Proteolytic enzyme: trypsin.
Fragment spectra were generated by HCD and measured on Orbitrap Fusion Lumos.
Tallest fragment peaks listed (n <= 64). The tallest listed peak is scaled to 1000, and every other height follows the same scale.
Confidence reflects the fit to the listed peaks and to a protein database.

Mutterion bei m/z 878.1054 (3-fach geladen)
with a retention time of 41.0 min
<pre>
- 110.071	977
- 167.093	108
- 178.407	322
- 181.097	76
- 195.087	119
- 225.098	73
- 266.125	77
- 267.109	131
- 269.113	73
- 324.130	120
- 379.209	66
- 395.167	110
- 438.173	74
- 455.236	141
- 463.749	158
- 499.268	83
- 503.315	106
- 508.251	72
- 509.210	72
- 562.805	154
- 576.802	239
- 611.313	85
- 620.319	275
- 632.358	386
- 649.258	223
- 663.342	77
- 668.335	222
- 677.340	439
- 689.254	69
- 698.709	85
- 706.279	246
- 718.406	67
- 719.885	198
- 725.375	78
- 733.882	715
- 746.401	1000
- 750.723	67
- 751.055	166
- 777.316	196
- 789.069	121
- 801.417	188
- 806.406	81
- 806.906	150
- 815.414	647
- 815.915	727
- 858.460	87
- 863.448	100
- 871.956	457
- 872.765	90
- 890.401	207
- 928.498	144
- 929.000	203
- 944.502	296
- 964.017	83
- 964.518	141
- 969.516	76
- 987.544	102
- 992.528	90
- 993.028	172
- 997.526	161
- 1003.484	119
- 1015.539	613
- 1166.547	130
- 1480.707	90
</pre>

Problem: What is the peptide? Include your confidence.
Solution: [+304.2071]-PTENPTAHSNLYILAGHENSY, 0.99

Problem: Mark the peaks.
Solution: [(746.40, "b4"), (110.07, "imm. H"), (815.92, "b12(2+) iso1"), (733.88, "b11(2+)"), (815.41, "b12(2+)"), (1015.54, "b7"), (871.96, "b13(2+)"), (677.34, "b10(2+)"), (632.36, "b3"), (944.50, "b6"), (620.32, "b9(2+)"), (706.28, "y6"), (576.80, "b8(2+)"), (649.26, "y5"), (668.34, "b10-18(2+)"), (890.40, "y8"), (929.00, "b14(2+) iso1"), (777.32, "y7"), (993.03, "b16(2+) iso1"), (997.53, "b7-18"), (806.91, "b12-17(2+)"), (928.50, "b14(2+)"), (964.52, "b15(2+) iso1"), (267.11, "internal HE"), (1166.55, "y10"), (324.13, "internal GHE"), (195.09, "internal GH"), (1003.48, "y9"), (395.17, "internal AGHE"), (167.09, "internal GH-28"), (503.32, "b2"), (987.54, "a7"), (863.45, "b13-17(2+)"), (1480.71, "y13"), (992.53, "b16(2+)"), (611.31, "b9-18(2+)"), (964.02, "b15(2+)"), (806.41, "b12-18(2+)"), (725.38, "b11-17(2+)"), (266.13, "internal AGH"), (438.17, "internal GHEN"), (225.10, "internal HS"), (269.11, "y2"), (689.25, "y6-17"), (718.41, "a4"), (379.21, "internal LAGH")]

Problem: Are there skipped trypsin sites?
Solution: The peptide contains none.

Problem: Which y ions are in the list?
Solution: y2, y5, y6, y7, y8, y9, y10 and y13.